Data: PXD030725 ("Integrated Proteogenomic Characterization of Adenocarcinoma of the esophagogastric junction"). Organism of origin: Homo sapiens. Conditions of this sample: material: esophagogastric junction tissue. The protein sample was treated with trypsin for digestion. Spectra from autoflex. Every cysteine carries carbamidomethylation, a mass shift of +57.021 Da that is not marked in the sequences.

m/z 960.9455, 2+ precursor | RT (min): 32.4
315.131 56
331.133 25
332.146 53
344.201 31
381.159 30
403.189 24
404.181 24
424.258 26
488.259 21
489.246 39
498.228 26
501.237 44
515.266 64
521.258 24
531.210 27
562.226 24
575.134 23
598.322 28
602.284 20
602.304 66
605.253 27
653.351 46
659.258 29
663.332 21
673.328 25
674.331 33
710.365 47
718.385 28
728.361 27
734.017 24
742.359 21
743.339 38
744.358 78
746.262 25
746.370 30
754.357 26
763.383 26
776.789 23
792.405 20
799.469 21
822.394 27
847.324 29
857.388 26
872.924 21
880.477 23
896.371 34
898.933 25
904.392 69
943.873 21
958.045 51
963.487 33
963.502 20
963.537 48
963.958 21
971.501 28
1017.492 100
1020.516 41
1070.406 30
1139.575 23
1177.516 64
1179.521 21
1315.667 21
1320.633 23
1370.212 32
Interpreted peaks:
m/z 521.26: y5
m/z 663.33: y7
m/z 1017.49: y10
m/z 1177.52: y11
m/z 515.27: b5
m/z 602.30: b6
m/z 673.33: b7
m/z 744.36: b8
m/z 904.39: b9
m/z 822.39: y17-18^2+
Putative IDs:
#1 CVAALSAACPQEAASTASR: 0.90
Modifications: only the fixed ones
Monoisotopic mass: 1919.8829 Da
Matched intensity: 25%
From protein: Cullin-associated NEDD8-dissociated protein 2 (CAND2, O75155)
Residues: 807-825
Taxon: Homo sapiens
Measured neutral mass: 1919.876 Da